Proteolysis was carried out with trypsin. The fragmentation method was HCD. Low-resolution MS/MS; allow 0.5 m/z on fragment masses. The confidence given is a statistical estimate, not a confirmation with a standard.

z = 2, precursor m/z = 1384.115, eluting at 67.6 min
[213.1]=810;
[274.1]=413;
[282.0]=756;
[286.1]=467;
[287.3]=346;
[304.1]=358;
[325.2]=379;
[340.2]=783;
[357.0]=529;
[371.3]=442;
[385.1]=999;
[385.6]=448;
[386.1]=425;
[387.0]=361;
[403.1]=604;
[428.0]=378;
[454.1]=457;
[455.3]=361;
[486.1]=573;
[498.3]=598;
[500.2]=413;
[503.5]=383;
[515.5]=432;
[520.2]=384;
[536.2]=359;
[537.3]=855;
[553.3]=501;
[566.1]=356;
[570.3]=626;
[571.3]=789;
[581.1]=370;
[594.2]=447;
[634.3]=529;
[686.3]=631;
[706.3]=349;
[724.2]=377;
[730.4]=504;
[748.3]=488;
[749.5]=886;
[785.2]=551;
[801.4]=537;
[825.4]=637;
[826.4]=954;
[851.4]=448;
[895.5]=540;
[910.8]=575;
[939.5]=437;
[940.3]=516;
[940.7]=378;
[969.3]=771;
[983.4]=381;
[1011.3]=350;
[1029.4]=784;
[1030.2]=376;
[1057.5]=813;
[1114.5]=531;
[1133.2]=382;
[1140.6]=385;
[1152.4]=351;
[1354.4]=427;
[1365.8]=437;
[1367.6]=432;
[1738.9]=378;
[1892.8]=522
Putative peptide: AYEEDYGSNLEEDIKADTSGYLER
Confidence in the match: high
Modified residues: none
Elemental formula: C118H175N29O48
Explained intensity: 13%
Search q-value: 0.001
Order taken from the database: A1-N9, L10-E12, D13-A16, S19-L22, E23-R24
Marked peaks:
[213.1]=810 <?>;
[274.1]=413 <?>;
[282.0]=756 <?>;
[286.1]=467 <?>;
[287.3]=346 <?>;
[304.1]=358 <y2>;
[325.2]=379 <?>;
[340.2]=783 <?>;
[357.0]=529 <?>;
[371.3]=442 <?>;
[385.1]=999 <?>;
[385.6]=448 <?>;
[386.1]=425 <?>;
[387.0]=361 <?>;
[403.1]=604 <?>;
[428.0]=378 <?>;
[454.1]=457 <?>;
[455.3]=361 <?>;
[486.1]=573 <?>;
[498.3]=598 <?>;
[500.2]=413 <?>;
[503.5]=383 <?>;
[515.5]=432 <?>;
[520.2]=384 <?>;
[536.2]=359 <?>;
[537.3]=855 <?>;
[553.3]=501 <?>;
[566.1]=356 <?>;
[570.3]=626 <?>;
[571.3]=789 <?>;
[581.1]=370 <?>;
[594.2]=447 <?>;
[634.3]=529 <?>;
[686.3]=631 <?>;
[706.3]=349 <?>;
[724.2]=377 <y6>;
[730.4]=504 <?>;
[748.3]=488 <?>;
[749.5]=886 <?>;
[785.2]=551 <?>;
[801.4]=537 <?>;
[825.4]=637 <y7>;
[826.4]=954 <?>;
[851.4]=448 <?>;
[895.5]=540 <?>;
[910.8]=575 <?>;
[939.5]=437 <?>;
[940.3]=516 <y8>;
[940.7]=378 <?>;
[969.3]=771 <?>;
[983.4]=381 <?>;
[1011.3]=350 <y9 or b9-H2O>;
[1029.4]=784 <b9>;
[1030.2]=376 <b9 13C>;
[1057.5]=813 <?>;
[1114.5]=531 <?>;
[1133.2]=382 <?>;
[1140.6]=385 <?>;
[1152.4]=351 <?>;
[1354.4]=427 <?>;
[1365.8]=437 <?>;
[1367.6]=432 <y12>;
[1738.9]=378 <y15>;
[1892.8]=522 <?>